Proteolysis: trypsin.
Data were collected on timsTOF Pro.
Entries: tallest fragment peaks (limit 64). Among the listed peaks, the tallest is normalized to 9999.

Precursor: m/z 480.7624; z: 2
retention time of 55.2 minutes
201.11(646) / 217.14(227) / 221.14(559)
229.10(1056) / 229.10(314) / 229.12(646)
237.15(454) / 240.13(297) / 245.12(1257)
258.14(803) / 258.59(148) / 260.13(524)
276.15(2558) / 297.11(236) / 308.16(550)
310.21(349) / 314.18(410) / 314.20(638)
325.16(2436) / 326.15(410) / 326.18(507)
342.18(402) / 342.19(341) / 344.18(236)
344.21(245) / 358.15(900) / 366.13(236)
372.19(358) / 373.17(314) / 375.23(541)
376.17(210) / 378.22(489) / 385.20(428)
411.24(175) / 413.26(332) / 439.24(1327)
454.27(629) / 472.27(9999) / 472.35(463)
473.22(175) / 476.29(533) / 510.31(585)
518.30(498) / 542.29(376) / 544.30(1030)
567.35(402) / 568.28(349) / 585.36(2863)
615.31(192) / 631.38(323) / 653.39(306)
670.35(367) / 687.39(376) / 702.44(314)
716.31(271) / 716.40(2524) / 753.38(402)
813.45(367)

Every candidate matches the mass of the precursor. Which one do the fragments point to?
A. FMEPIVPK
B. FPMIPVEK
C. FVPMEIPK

B
Match counts for b and y ions: 1 for A, 6 for B and 1 for C.

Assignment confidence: 99%
Peaks accounted for:
int. VE	229.12
y2-H2O	258.14
y2	276.15
b3-H2O	358.15
b3	376.17
int. PMIP	439.24
y4	472.27
y5-H2O	567.35
y5	585.36
y6	716.40
y7	813.45